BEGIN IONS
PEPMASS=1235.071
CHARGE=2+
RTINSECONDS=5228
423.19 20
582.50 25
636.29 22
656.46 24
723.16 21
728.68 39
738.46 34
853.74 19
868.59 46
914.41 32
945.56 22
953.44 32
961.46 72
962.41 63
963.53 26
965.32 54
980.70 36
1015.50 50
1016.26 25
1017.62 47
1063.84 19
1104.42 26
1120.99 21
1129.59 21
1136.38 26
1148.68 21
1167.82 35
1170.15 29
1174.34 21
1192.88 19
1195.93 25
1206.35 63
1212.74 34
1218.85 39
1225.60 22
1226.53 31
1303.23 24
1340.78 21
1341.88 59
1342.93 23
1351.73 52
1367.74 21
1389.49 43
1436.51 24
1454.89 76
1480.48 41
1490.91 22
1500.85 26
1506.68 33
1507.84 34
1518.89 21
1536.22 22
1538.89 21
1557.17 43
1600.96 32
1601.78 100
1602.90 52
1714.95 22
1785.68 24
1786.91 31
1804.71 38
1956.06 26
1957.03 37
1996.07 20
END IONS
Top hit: DNFHGLAIFLDTYPN(deam)DETTER 0.45; anything else 0.55
Precursor neutral mass: 2468.127 Da
Peak labels: 1341.88 is y11 | 1454.89 is y12 | 1601.78 is y13 | 1714.95 is y14 | 1785.68 is y15 | 1956.06 is y17 | 1120.99 is y19++ | 868.59 is b8 | 1015.50 is b9 | 1507.84 is b13 | 945.56 is y8-NH3 | 738.46 is b7-NH3 | 1225.60 is b11-H2O | 1490.91 is b13-NH3 | 656.46 is a6 | 1342.93 is y11 13C | 1602.90 is y13 13C | 1957.03 is y17 13C

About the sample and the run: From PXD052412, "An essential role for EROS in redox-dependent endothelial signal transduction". Taxon: Homo sapiens. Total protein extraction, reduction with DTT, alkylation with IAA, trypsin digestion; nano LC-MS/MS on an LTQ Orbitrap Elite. Sample details: strain: HUVEC; material: cells. Protease: trypsin. The fragmentation method was CID, and the measurements were made on LTQ Orbitrap Elite. The fragment scans are low resolution (about ±0.5 m/z).